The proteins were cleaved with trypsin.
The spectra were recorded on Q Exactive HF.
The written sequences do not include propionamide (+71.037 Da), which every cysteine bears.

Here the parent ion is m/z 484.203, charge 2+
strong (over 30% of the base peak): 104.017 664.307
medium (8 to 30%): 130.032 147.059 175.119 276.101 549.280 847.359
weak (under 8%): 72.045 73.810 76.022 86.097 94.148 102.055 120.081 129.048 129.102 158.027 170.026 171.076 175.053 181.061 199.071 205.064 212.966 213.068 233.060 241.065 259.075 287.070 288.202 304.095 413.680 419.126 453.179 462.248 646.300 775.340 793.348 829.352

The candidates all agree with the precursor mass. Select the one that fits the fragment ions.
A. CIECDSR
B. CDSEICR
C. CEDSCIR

C fits best. b and y ions with a match: 2 for A, 3 for B and 8 for C.

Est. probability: 99%
Fragment matches:
immonium L/I	86.10
immonium E	102.06
a1	147.06
y1	175.12
a2	276.10
y2	288.20
b2	304.10
b3	419.13
y3	462.25
y4	549.28
y5-18	646.30
y5	664.31
y6-18	775.34
y6	793.35